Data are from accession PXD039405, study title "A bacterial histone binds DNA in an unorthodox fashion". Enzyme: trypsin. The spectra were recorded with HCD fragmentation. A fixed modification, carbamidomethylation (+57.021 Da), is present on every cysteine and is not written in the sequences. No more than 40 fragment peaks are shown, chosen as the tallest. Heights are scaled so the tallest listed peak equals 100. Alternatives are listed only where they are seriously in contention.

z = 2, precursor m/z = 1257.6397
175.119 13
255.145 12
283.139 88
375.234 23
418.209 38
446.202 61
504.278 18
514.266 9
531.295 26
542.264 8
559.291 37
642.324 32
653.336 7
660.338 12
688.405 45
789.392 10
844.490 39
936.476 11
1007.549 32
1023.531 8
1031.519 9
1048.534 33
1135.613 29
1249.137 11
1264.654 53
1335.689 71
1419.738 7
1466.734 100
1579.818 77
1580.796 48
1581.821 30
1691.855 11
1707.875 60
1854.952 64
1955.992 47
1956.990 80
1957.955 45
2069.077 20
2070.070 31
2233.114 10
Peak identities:
1466.734 → y13+
283.139 → b3+
1956.990 → y17+ iso1
1579.818 → y14+
1335.689 → y12+
1854.952 → y16+
446.202 → b4+
1707.875 → y15+
1264.654 → y11+
1955.992 → y17+
688.405 → y6+
844.490 → y8+
418.209 → a4+
559.291 → b5+
642.324 → b6-H2O+
1007.549 → y9+
2070.070 → y18+ iso1
1135.613 → y10+
531.295 → a5+
375.234 → y3+
2069.077 → y18+
504.278 → y4+
175.119 → y1+
255.145 → a3+
660.338 → b6+
1249.137 → precursor-NH3++
789.392 → b7-H2O+
1031.519 → b9-NH3+
542.264 → b5-NH3+
Best hit: PGQYLTFQLMAEQYGVAIETVR (confidence 99%)
Modifications: none; Molecular formula: C114H176N28O34S; Error: +1.0 ppm; Matched intensity: 84%